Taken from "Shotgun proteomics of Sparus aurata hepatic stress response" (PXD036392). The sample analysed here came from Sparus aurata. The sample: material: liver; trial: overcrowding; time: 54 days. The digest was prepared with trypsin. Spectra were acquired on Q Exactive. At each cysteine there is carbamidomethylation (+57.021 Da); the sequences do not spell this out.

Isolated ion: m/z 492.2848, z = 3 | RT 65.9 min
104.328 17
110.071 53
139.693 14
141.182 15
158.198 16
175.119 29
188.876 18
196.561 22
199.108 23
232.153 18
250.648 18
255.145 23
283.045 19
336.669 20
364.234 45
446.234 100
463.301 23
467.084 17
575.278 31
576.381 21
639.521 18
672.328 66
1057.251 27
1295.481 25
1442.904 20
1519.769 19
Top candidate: ILHVLLNPESSPR (confidence 99%)
Calculated monoisotopic mass: 1473.8304 Da
Intensity explained: 60%
Bonds covered: 7 of 12
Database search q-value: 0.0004
Neutral mass: 1473.833 Da
Termini: one end was not made by the enzyme
Fragment assignments:
175.119: y1
446.234: y4
575.278: y5
672.328: y6
336.669: y6^2
364.234: b3
463.301: b4
232.153: b4^2
576.381: b5
255.145: y2-NH3
110.071: immonium H